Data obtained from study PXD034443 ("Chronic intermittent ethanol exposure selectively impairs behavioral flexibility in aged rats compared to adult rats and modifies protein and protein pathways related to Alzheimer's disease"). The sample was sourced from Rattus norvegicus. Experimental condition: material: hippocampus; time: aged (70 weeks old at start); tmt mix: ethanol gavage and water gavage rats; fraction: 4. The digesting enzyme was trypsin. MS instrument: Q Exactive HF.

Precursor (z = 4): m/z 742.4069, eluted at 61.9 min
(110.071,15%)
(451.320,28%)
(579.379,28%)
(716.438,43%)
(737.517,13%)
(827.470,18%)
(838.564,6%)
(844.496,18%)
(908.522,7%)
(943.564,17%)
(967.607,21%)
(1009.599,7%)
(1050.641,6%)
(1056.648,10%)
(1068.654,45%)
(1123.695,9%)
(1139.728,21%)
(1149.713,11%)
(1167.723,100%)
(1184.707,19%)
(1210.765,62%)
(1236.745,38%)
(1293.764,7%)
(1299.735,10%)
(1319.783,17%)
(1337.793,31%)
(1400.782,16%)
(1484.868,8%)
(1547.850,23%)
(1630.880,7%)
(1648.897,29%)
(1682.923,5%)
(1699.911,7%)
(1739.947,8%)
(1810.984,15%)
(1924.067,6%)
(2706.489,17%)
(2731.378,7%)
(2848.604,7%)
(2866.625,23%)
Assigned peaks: 451.320: y_1, 579.379: y_2, 716.438: y_3, 844.496: y_4, 943.564: y_5, 1056.648: y_6, 1184.707: y_8, 1299.735: y_9, 1400.782: y_10, 1547.850: y_11, 1648.897: y_12, 737.517: b_1, 838.564: b_2, 967.607: b_3, 1068.654: b_4, 1167.723: b_5, 827.470: y_4-NH3, 1630.880: y_12-H2O, 1050.641: b_4-H2O, 1149.713: b_5-H2O, 1139.728: a_5, 110.071: imm. H
First choice: [TMTpro]-K[TMTpro]TETVC[Trioxidation]TFTDGALVQHQK[TMTpro]
How sure: strong, 90%
PTMs: a TMTpro tag on the N-terminus, a TMTpro tag on K1, trioxidation on C6 and a TMTpro tag on K18; Monoisotopic mass: 2965.6001 Da; Error: -0.5 ppm; Intensity explained: 64%; Backbone bonds with an ion: 16 of 17; Source protein: Fatty acid-binding protein 5 (Fabp5, P55053); Organism: Rattus norvegicus; Stretches of unproven order: G11-A12